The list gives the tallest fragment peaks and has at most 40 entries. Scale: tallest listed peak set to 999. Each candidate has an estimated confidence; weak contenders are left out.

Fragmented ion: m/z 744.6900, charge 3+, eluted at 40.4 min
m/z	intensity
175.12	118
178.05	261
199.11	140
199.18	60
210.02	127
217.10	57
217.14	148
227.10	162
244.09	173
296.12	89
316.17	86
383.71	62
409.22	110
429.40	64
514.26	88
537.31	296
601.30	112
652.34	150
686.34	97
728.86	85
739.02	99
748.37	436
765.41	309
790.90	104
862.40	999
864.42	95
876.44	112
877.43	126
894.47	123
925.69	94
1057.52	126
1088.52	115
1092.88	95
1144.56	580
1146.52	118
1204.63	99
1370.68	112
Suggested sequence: (+42.01)-SVRESFNPESYELDKSFR - 0.99
Modifications: acetylation on the N-terminus
Elemental formula: C98H146N26O34
Calculated mass: 2231.0495 Da
Mass error: -0.6 ppm
Matched intensity: 67%
Cleavages seen: 12 of 17
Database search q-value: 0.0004
Assignments: 175.12: y1; 199.11: PE-28 internal; 227.10: PE internal; 409.22: y3; 514.26: b4; 537.31: y4; 601.30: b5; 652.34: y5; 739.02: precursor-17^3; 748.37: b6; 765.41: y6; 862.40: b7; 877.43: y7-17; 894.47: y7; 1057.52: y8; 1088.52: b9; 1144.56: y9; 1370.68: y11

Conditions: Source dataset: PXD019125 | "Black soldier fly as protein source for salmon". Sample species: Salmo salar. Experimental condition: material: skin mucus; time: 7 weeks of feeding. Digestion protease: trypsin. Precursors were fragmented using HCD; instrument: Q Exactive.